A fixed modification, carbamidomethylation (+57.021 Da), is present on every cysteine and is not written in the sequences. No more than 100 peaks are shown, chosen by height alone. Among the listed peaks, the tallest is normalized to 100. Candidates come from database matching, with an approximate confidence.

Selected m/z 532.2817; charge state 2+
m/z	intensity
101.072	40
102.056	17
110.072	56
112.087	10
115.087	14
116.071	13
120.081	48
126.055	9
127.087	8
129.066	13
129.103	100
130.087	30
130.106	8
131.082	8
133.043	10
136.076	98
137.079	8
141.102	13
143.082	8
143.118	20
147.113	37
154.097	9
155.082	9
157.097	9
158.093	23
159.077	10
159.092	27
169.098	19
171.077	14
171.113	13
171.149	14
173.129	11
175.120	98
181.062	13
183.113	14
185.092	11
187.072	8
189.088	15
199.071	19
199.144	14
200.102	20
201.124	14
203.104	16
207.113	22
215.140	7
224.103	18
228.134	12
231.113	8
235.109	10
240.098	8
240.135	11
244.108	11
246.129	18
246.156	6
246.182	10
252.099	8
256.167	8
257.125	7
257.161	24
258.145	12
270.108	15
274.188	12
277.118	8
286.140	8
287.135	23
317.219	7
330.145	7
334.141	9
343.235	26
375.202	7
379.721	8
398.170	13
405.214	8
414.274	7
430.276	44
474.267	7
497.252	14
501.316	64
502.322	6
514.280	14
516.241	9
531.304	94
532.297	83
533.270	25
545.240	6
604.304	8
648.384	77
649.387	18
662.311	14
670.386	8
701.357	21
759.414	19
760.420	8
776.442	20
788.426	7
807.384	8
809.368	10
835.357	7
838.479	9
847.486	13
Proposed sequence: ESAQFAGVVR
Match probability: 0.99
Modified residues: none | Molecular formula: C46H74N14O15 | Matched intensity: 34% | Protein's organism: Neurospora crassa
Annotated peaks:
mz,ion
101.07,Imm-Q
102.06,a(1)
112.09,Imm-R-NH3
120.08,Imm-F
158.09,y(1)-NH3
175.12,y(1)
189.09,a(2)
199.07,b(2)-H2O
228.13,int. AGV
256.17,int. GVV
257.16,y(2)-NH3
270.11,b(3)-H2O
274.19,y(2)
287.14,int. SAQ
375.20,int. FAGV
398.17,b(4)-H2O
430.28,y(4)
501.32,y(5)
502.32,y(5) isotope
545.24,b(5)-H2O
648.38,y(6)
649.39,y(6) isotope
759.41,y(7)-NH3
760.42,y(7)-NH3 isotope
776.44,y(7)
847.49,y(8)

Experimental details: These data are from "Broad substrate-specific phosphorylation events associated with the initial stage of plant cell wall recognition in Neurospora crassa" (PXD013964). Material from Neurospora crassa was analysed. Recorded for this sample: strain: FGSC 2489; genotype: wild type; medium: Vogel's salts, pre-grown on 2% sucrose; treatment: D-galacturonic acid + L-rhamnose; dose: 1 mM each; time: 2 minute. Proteolysis was carried out with trypsin. Spectrometer: Q Exactive.